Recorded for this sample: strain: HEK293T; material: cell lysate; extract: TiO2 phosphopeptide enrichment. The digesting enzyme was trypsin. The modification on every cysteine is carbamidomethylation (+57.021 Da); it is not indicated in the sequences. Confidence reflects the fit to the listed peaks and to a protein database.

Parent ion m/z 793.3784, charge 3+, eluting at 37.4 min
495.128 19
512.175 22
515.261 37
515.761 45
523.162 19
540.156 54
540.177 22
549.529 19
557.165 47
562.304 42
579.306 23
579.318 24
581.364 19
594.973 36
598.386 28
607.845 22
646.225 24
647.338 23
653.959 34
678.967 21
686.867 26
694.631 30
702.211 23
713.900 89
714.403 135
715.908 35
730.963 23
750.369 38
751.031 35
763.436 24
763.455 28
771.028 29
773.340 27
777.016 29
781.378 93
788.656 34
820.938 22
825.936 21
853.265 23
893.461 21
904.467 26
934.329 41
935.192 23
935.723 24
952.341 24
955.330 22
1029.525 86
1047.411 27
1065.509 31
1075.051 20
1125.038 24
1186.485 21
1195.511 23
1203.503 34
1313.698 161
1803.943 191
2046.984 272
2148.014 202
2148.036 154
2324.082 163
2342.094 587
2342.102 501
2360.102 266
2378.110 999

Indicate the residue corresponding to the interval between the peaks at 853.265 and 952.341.
Delta = 99.076; match: valine (V) (residue mass 99.068).

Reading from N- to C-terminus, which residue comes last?
It is lysine (K).

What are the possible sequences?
{"ETTY(ph)YDVLGVKPNATQEELK": "very likely"}

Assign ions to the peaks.
515.261 y9++; 515.761 y9++ isotope; 557.165 b4-H2O+; 579.306 y10++; 713.900 y13++; 714.403 y13++ isotope; 763.436 y14++; 820.938 y15++; 853.265 b6+; 893.461 y16-H2O++; 934.329 b7-H2O+; 952.341 b7+; 1029.525 y9+; 1047.411 b8-H2O+; 1065.509 y18-H2O++; 1125.038 y19++; 1203.503 b10-H2O+; 1313.698 y12+; 1803.943 y16+; 2046.984 y17+; 2148.036 y18+; 2378.110 p+